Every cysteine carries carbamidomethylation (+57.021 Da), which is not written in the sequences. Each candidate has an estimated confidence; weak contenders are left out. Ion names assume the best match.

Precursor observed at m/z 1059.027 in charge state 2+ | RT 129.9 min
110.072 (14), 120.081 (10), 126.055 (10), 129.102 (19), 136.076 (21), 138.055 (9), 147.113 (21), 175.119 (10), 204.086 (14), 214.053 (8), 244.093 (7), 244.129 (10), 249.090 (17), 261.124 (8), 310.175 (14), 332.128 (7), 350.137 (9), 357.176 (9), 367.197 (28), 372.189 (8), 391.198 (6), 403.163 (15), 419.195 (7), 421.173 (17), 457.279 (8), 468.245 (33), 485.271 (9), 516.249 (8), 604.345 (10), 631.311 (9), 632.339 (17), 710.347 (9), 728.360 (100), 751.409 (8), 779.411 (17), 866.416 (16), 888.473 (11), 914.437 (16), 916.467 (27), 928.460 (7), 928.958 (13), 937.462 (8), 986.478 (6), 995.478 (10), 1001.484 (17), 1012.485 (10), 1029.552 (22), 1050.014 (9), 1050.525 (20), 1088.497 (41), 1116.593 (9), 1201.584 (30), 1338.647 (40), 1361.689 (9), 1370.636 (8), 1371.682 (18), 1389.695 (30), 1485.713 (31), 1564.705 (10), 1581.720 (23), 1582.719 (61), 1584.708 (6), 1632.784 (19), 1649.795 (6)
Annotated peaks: 147.113 (y1 +K), 310.175 (y2 +Y), 367.197 (y3 +G), 468.245 (y4 +T), 631.311 (y5 +Y), 728.360 (y6 +P), 914.437 (y7 +W), 1088.497 (y9 +SS), 1201.584 (y10 +L), 1338.647 (y11 +H), 1485.713 (y12 +F), 1632.784 (y13 +F), 937.462 (y15²⁺ +QL), 244.129 (b2 +KD), 372.189 (b3 +Q), 485.271 (b4 +L), 632.339 (b5 +F), 779.411 (b6 +F), 916.467 (b7 +H), 1029.552 (b8 +L), 1116.593 (b9 +S), 1389.695 (b11 +SW), 1649.795 (b13 +PY), 129.102 (y1-H2O), 710.347 (y6-H2O), 928.460 (y15-H2O²⁺), 928.958 (y15-NH3²⁺), 1371.682 (b11-H2O), 457.279 (a4), 604.345 (a5), 751.409 (a6), 888.473 (a7), 1050.014 (prec-H2O²⁺), 244.093 (internal-DQ), 261.124 (internal-PY), 357.176 (internal-DQL), 419.195 (internal-PYTG), 110.072 (immonium H), 120.081 (immonium F), 136.076 (immonium Y), 1050.525 (prec-H2O²⁺ iso1)
Leading candidate: KDQLFFHLSSWPYTGYK (confidence 0.99)
Modified residues: none; Calculated mass: 2116.0418 Da; Intensity explained: 71%; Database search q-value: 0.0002; Measured neutral mass: 2116.039 Da

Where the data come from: The origin of the sample is Aedes aegypti aegypti. Aedes aegypti females were injected with dsRNA against eggshell organizing factor 1 (EOF1) or a firefly luciferase control, then blood fed. Eggshells from mature follicles were isolated and their proteins compared by proteomics to find proteins changed by EOF1 knockdown. Digestion was done with trypsin. Spectra from Q Exactive Plus.